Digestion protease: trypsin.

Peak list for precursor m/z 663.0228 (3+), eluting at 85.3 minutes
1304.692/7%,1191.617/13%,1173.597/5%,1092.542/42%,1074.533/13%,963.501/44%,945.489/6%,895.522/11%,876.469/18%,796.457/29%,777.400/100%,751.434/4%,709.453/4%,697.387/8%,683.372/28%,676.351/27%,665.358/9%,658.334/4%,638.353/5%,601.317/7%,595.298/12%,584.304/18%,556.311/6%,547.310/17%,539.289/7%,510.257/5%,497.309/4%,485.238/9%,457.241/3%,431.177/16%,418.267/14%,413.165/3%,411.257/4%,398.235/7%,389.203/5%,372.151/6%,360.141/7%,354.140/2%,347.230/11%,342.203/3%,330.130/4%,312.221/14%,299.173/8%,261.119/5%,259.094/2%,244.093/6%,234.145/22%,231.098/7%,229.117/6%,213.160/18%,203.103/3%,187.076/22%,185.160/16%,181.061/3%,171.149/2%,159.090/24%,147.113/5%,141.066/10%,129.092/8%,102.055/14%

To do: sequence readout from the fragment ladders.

The precursor appears at m/z 663.0228 with charge 3+; its neutral mass is 1986.047 Da.

In the y series, reading runs from the C-terminus and begins at water plus a proton (19.018):
y1 147.113: +128.095 = K
y2 234.145: +87.032 = S
y3 347.230: +113.085 = L/I
y4 418.267: +71.037 = A
y5 547.310: +129.043 = E
y6 676.351: +129.041 = E
y7 777.400: +101.049 = T
y8 876.469: +99.069 = V
y9 963.501: +87.032 = S
y10 1092.542: +129.041 = E
y11 1191.617: +99.075 = V
y12 1304.692: +113.075 = L/I
From the last y ion up to MH+: 682.36 = a gap, not read here

b series, read from the N-terminus, beginning at a proton (1.007):
b? 244.093: +243.086 = possibly D + Q, or E + N, or G + W (order not shown)
b? 372.151: +128.058 = Q
b? 485.238: +113.087 = L/I
b? 584.304: +99.066 = V
b? 683.372: +99.068 = V
b? 796.457: +113.085 = L/I
b? 895.522: +99.065 = V

Sequence with mass gaps: <gap 243.086>QLVVLVESVTEEALSK. Leu and Ile weigh the same, so both are written L.

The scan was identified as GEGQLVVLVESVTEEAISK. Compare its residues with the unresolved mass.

The gap of 243.086 is GEG, calculated 243.086.
Its calculated mass is 1986.052 Da, and the precursor gives 1986.047.

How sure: 0.99
Explained peaks: 102.06 is imm. E; 147.11 is y1; 203.10 is internal-TE-CO; 213.16 is internal-LV; 229.12 is internal-VE; 231.10 is internal-TE; 234.15 is y2; 244.09 is b3; 259.09 is internal-EE; 299.17 is internal-GQL; 330.13 is internal-EEA; 342.20 is internal-LVE; 347.23 is y3; 354.14 is b4-H2O; 360.14 is internal-TEE; 372.15 is b4; 389.20 is y7(2+); 418.27 is y4; 431.18 is internal-TEEA; 457.24 is a5; 485.24 is b5; 547.31 is y5; 556.31 is a6; 584.30 is b6; 665.36 is b7-H2O; 676.35 is y6; 683.37 is b7; 777.40 is y7; 796.46 is b8; 876.47 is y8; 895.52 is b9; 945.49 is y9-H2O; 963.50 is y9; 1074.53 is y10-H2O; 1092.54 is y10; 1173.60 is y11-H2O; 1191.62 is y11; 1304.69 is y12